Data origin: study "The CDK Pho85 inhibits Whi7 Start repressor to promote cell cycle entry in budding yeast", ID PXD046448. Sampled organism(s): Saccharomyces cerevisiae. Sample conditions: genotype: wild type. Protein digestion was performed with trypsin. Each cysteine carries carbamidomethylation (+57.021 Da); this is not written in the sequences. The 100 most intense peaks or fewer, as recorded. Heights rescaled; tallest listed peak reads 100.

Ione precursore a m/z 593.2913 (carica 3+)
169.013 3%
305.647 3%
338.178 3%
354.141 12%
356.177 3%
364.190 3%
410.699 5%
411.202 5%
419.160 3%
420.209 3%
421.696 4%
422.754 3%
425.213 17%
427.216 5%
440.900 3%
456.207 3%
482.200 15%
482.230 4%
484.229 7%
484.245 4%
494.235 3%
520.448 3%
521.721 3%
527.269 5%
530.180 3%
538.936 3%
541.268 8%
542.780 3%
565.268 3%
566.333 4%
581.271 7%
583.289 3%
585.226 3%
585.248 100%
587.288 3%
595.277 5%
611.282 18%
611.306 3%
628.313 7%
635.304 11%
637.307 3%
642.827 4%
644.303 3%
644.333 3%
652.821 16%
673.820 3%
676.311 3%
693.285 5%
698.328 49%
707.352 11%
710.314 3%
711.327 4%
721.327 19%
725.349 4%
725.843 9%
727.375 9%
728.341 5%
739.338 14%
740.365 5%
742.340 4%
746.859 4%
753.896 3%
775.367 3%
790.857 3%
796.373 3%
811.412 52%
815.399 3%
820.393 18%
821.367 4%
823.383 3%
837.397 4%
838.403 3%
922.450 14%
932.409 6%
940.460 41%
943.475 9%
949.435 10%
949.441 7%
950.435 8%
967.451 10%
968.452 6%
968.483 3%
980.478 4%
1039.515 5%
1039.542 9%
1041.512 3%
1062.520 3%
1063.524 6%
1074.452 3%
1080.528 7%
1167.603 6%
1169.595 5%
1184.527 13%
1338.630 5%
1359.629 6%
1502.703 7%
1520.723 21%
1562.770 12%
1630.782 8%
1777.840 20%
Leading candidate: EKSEHQVELICSYR (prob. 0.99)
Elemental formula: C75H120N22O26S
Monoisotopic mass: 1776.8465 Da
Precursor error: +3.1 ppm
Explained intensity: 61%
Cleavages seen: 10 of 13
Organism: Saccharomyces cerevisiae
Precursor neutral mass: 1776.852 Da
Residues the ladder does not order: E1-K2, S3-E4, Y13-R14
Marked peaks:
338.178 y2
354.141 SEH internal
410.699 b7-H2O 2+
411.202 b7-H2O 2+ iso1
425.213 y3
456.207 b4-H2O
482.200 SEHQ internal
484.229 b8 2+
494.235 EHQV internal
585.248 y4
587.288 parent-H2O 3+
611.282 b5
644.303 y10-NH3 2+
652.821 y10 2+
698.328 y5
721.327 b6-H2O
739.338 b6
811.412 y6
820.393 b7-H2O
821.367 b7-NH3
922.450 y7-H2O
940.460 y7
949.435 b8-H2O
950.435 b8-H2O iso1
967.451 b8
968.452 b8 iso1
1039.515 y8
1062.520 b9-H2O
1063.524 b9-NH3
1080.528 b9
1167.603 y9
1502.703 y12-H2O
1520.723 y12
1630.782 y13-H2O